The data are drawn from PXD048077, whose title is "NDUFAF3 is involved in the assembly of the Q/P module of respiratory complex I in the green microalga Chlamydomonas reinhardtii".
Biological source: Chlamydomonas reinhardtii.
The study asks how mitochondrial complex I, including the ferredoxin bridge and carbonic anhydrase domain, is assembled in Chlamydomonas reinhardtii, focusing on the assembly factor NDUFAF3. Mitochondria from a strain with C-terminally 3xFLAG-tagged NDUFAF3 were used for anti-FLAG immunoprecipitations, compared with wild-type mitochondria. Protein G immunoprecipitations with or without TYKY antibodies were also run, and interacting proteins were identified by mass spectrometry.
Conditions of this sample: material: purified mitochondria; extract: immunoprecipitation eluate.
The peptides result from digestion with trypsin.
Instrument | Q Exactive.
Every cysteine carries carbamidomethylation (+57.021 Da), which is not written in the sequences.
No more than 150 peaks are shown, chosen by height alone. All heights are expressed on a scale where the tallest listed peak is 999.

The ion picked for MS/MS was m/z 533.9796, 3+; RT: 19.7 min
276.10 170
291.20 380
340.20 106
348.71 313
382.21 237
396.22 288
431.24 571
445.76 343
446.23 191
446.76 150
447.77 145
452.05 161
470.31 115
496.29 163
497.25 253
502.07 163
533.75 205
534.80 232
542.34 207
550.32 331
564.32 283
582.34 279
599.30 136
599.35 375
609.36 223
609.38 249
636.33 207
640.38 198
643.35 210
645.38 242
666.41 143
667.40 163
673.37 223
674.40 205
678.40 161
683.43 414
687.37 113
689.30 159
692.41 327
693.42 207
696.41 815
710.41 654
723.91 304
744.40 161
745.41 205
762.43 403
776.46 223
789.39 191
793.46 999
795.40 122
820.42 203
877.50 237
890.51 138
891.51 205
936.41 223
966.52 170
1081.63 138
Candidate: AGAKPALTPPPPAAAAAK (90%)
Molecular formula: C73H122N20O20
Monoisotopic mass: 1598.9144 Da
Share of listed intensity explained: 34%
Bonds covered: 6 of 17
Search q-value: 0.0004
Fragment ions: 793.46 [y9] | 696.41 [y8] | 710.41 [b8] | 599.35 [y7] | 445.76 [y10(2+)] | 692.41 [b8-H2O] | 348.71 [y8(2+)] | 582.34 [y7-NH3] | 609.38 [b7] | 382.21 [PAAAA internal] | 496.29 [b6] | 890.51 [y10] | 340.20 [y8-NH3(2+)]